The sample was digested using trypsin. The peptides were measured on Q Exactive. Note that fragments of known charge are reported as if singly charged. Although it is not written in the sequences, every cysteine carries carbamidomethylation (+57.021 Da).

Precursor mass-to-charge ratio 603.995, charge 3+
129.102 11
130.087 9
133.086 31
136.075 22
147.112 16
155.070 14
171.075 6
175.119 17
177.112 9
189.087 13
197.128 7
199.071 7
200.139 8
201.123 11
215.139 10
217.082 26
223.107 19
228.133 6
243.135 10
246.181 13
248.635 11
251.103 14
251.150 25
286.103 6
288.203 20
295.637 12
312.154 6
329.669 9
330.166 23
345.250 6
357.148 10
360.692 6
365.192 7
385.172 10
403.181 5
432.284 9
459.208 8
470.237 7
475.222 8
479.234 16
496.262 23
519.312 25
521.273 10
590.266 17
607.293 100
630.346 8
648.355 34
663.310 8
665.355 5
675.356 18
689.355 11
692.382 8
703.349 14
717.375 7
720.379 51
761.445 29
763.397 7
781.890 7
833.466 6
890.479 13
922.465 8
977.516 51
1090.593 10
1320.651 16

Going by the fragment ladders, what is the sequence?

A precursor at m/z 603.995 with charge 3+ means a neutral mass of 1808.963 Da.

y-ion ladder, read starting at the C-terminus, from H2O plus a proton (19.018):
y1 147.112: +128.094 = K
y2 246.181: +99.069 = V
y3 345.250: +99.069 = V
y4 432.284: +87.034 = S
y5 519.312: +87.028 = S
y6 648.355: +129.043 = E
y7 761.445: +113.090 = L/I
y8 890.479: +129.034 = E
y9 977.516: +87.037 = S
y10 1090.593: +113.077 = L/I
Subtracting the last y ion from MH+: 719.38 = an unresolved gap

The b ladder begins at 1.007 (a proton) and is read from the N-terminus:
b2 251.150: +250.143 = a gap that could be H + L/I
b3 365.192: +114.042 = N
b4 479.234: +114.042 = N
b5 607.293: +128.059 = Q
b6 720.379: +113.086 = L/I
b7 833.466: +113.087 = L/I

Result: <250.143>NNQLLSELESSVVK, incomplete where a mass is shown. I and L are not distinguished.

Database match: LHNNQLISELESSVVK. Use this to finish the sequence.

250.143 = LH (calculated 250.143)
Peptide mass: 1808.963 Da (calculated).

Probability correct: 99%
Fragment assignments: 129.10 -> y1-H2O | 130.09 -> y1-NH3 | 147.11 -> y1 | 189.09 -> int SE-CO | 199.07 -> int SE-H2O | 201.12 -> int IS | 215.14 -> int EL-CO | 217.08 -> int SE | 243.14 -> int EL | 246.18 -> y2 | 251.15 -> b2 | 295.64 -> b5-NH3(2+) | 312.15 -> int ISE-H2O | 330.17 -> int ISE | 345.25 -> y3 | 357.15 -> int NNQ | 360.69 -> b6(2+) | 365.19 -> b3 | 403.18 -> int ESSV | 432.28 -> y4 | 459.21 -> int SELE | 470.24 -> int NNQL | 479.23 -> b4 | 519.31 -> y5 | 590.27 -> b5-NH3 | 607.29 -> b5 | 630.35 -> y6-H2O | 648.36 -> y6 | 692.38 -> a6 | 703.35 -> b6-NH3 | 720.38 -> b6 | 761.45 -> y7 | 833.47 -> b7 | 890.48 -> y8 | 977.52 -> y9 | 1090.59 -> y10